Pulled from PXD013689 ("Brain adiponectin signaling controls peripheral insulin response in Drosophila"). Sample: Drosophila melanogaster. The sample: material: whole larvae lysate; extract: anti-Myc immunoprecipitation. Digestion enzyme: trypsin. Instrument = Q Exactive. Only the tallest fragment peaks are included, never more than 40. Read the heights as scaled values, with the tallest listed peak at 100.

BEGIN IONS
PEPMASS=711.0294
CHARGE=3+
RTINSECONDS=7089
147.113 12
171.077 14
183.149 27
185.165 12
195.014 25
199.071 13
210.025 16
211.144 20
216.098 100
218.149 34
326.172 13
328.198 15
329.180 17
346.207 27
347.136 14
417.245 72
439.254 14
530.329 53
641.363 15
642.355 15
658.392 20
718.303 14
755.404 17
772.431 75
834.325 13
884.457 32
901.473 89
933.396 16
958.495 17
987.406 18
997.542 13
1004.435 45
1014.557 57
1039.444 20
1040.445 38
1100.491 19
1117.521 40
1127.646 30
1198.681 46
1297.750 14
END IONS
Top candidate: TNMEDDKVALLENQLAQAK
Match confidence: near certain
PTMs: none
Monoisotopic mass: 2130.0627 Da
Precursor mass error: +1.7 ppm
Bond coverage: 14 of 18
Residues whose order the peaks leave open: T1-N2, E4-K7
Identified fragments: 147.113 = y(1); 218.149 = y(2); 346.207 = y(3); 417.245 = y(4); 530.329 = y(5); 658.392 = y(6); 772.431 = y(7); 901.473 = y(8); 1014.557 = y(9); 1127.646 = y(10); 1198.681 = y(11); 1297.750 = y(12); 958.495 = y(17)^2; 216.098 = b(2); 347.136 = b(3); 834.325 = b(7); 933.396 = b(8); 1004.435 = b(9); 1117.521 = b(10); 328.198 = y(3)-H2O; 329.180 = y(3)-NH3; 641.363 = y(6)-NH3; 755.404 = y(7)-NH3; 199.071 = b(2)-NH3; 987.406 = b(9)-NH3; 1100.491 = b(10)-NH3